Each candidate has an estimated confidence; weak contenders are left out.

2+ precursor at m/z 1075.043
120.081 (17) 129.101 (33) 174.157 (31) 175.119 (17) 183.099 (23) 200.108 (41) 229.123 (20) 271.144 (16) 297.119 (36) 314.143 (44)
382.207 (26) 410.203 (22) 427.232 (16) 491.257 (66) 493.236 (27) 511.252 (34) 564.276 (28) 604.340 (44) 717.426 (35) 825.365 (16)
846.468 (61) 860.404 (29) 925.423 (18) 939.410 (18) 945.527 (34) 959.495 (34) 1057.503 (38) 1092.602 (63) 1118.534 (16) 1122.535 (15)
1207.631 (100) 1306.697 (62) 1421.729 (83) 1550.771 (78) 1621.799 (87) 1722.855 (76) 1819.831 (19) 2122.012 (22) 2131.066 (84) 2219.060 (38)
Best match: QANLTAEDVDFVEIIGGTTR
P(correct): 0.99
Elemental formula: C92H149N25O34 | Matched intensity: 64% | Backbone bonds with an ion: 14 of 19 | Neutral mass: 2148.071 Da
Interpreted peaks: 1207.631 -> y11, 1621.799 -> y15, 1421.729 -> y13, 1550.771 -> y14, 1722.855 -> y16, 491.257 -> y5, 1092.602 -> y10, 1306.697 -> y12, 846.468 -> y8, 604.340 -> y6, 314.143 -> b3, 297.119 -> b3-17, 717.426 -> y7, 511.252 -> b5-17, 945.527 -> y9, 410.203 -> b4-17, 925.423 -> b9-17, 120.081 -> Imm-F, 175.119 -> y1, 825.365 -> b8-18, 427.232 -> b4

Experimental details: Proteolytic enzyme: trypsin.